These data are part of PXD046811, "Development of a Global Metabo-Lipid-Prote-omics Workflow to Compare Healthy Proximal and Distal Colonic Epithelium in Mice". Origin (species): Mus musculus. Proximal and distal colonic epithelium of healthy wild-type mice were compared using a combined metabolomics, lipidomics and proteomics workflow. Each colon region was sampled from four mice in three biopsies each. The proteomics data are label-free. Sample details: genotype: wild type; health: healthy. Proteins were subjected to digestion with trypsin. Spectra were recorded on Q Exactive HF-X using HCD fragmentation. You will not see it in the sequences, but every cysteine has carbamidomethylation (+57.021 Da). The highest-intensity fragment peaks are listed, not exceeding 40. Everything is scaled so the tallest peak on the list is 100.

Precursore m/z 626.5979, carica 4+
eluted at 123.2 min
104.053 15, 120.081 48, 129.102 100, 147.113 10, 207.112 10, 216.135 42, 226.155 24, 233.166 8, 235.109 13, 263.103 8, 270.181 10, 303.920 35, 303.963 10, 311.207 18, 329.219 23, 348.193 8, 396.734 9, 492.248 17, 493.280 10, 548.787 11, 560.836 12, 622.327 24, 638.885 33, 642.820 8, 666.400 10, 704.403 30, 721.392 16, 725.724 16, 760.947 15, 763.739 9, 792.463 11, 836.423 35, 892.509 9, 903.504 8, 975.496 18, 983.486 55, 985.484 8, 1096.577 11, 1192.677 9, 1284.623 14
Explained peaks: y1 (147.113) | y4 (493.280) | y5 (622.327) | y6 (721.392) | y7 (836.423) | y8 (983.486) | y8^2+ (492.248) | y9 (1096.577) | y9^2+ (548.787) | y11 (1284.623) | y11^2+ (642.820) | y17^2+ (975.496) | y19^3+ (725.724) | b2 (216.135) | b3 (329.219) | b10^2+ (560.836) | b12^2+ (638.885) | b13^2+ (704.403) | b14^2+ (760.947) | y1-H2O (129.102) | b3-H2O (311.207) | internal-PK (226.155) | internal-FD-CO (235.109) | internal-FD (263.103) | internal-LVG (270.181) | imm M (104.053) | imm F (120.081)
Likeliest peptide: SKLPKPVQELVGMIFDVESMKK, almost certain, 99%
Modified residues: none; Mass error: +1.4 ppm; Matched intensity: 81%; Bonds covered: 13 of 21; Species: Mus musculus; Order taken from the database: S1-K2, P4-K5, P6-L10, S19-K21